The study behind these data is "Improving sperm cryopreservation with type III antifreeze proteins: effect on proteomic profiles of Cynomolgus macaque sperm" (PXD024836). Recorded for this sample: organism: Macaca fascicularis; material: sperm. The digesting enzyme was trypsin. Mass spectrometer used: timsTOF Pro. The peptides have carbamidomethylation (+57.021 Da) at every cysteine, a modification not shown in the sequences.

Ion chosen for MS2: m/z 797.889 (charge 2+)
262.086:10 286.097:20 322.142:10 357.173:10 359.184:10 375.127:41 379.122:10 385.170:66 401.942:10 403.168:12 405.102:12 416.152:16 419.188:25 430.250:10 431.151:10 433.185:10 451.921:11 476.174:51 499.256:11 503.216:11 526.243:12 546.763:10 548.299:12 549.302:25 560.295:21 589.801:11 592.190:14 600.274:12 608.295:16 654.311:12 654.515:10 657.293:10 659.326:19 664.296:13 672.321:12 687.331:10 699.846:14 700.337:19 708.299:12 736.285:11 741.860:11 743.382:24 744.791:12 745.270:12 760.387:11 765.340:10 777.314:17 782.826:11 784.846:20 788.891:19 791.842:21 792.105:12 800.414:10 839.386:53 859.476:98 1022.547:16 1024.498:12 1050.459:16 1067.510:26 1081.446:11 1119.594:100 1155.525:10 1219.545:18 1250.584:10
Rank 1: VDCTPYPTISSINK 0.90
Bonds covered: 5 of 13
Order not shown by the fragments: V1-C3, P7-I9, S10-K14
Identified fragments: 548.299 (y5); 859.476 (y8); 430.250 (y8++); 1022.547 (y9); 1119.594 (y10); 560.295 (y10++); 375.127 (b3); 476.174 (b4); 736.285 (b6); 788.891 (parent-H2O++); 659.326 (internal PYPTIS)